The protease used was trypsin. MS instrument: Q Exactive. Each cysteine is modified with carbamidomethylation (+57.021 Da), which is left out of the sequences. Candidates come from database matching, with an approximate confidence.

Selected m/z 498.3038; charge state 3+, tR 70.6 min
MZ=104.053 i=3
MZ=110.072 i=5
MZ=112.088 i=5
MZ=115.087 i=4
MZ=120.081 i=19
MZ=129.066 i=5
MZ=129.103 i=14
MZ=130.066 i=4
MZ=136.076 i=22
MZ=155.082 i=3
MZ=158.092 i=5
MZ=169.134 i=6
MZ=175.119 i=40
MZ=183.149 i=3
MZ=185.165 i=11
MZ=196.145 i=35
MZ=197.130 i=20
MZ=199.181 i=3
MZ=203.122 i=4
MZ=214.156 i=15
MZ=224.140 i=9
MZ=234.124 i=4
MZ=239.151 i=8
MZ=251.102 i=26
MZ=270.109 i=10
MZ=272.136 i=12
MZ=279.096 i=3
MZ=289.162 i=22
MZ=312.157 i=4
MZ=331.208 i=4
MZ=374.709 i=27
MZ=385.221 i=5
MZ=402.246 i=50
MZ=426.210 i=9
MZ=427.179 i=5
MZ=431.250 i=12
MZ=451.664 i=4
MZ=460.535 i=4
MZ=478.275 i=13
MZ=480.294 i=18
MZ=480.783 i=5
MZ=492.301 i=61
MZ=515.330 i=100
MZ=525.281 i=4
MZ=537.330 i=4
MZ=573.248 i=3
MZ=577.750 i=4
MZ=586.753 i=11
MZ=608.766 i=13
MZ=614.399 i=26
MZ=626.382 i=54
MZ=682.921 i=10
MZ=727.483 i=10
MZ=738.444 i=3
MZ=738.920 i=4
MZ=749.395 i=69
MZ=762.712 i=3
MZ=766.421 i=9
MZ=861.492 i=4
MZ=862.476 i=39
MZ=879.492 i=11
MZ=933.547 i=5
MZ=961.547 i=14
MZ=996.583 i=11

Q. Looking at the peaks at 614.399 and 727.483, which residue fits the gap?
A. Subtraction gives 113.084, which matches the residue mass of leucine or isoleucine (L/I) (113.084).

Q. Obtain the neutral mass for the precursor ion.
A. That works out to 1491.890 Da: (m/z − 1.00728) × 3.

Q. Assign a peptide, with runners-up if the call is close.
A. QIVRPGDLVLLNR
Assignment confidence: 99%
Also possible: n/a

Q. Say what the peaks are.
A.
515.330 → y4
749.395 → b7-NH3
492.301 → precursor-H2O^3
626.382 → y11^2
402.246 → y3
175.119 → y1
862.476 → b8-NH3
374.709 → b7-H2O^2
614.399 → y5
289.162 → y2
480.294 → b4-NH3
214.156 → a2
961.547 → b9-NH3
272.136 → y2-NH3
431.250 → b8-H2O^2
996.583 → y9
270.109 → internal PGD
682.921 → y12^2
727.483 → y6
224.140 → b2-H2O
766.421 → b7
426.210 → internal RPGD
158.092 → y1-NH3
385.221 → y3-NH3
480.783 → b9-H2O^2
112.088 → imm R-NH3
861.492 → b8-H2O
537.330 → b10-H2O^2
155.082 → internal PG

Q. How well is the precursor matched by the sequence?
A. Error +0.7 ppm vs. calculated m/z 498.3035.